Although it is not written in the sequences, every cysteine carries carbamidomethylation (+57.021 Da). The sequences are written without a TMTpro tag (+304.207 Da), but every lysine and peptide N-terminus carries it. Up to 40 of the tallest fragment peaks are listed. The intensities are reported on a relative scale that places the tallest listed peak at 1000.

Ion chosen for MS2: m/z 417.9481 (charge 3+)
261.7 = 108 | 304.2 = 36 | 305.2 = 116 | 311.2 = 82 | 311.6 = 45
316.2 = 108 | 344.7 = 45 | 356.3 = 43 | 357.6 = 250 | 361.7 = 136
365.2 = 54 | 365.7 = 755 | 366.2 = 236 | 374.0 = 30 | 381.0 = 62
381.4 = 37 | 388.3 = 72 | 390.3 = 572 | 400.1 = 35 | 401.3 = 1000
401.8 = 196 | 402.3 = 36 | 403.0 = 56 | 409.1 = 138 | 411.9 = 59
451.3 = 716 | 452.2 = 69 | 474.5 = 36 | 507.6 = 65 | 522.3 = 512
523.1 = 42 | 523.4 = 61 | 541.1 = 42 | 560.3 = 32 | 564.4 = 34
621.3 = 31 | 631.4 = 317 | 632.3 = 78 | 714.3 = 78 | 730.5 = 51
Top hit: LAAAVAK, moderate; else IAAAVAK, very low
Leucine and isoleucine cannot be told apart here.
Precursor neutral mass: 1250.822 Da
Peak labels, assuming the first:
- y(2)++, 261.7
- y(3)++, 311.2
- b(4)++, 316.2
- b(5)++, 365.7
- a(1), 390.3
- b(6)++, 401.3
- y(1), 451.3
- y(1) M+1, 452.2
- y(2), 522.3
- b(3), 560.3
- y(3), 621.3
- b(4), 631.4
- b(4) M+1, 632.3
- b(5), 730.5

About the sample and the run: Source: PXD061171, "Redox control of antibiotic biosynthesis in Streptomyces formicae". The biological material was derived from Streptomyces formicae. Sample details: material: whole-cell biomass; medium: SFM agar; time: 5 days growth. Cleaved with trypsin. Recorded with CID fragmentation (instrument: Orbitrap Eclipse). Fragment masses are of low resolution, good to about 0.5 m/z.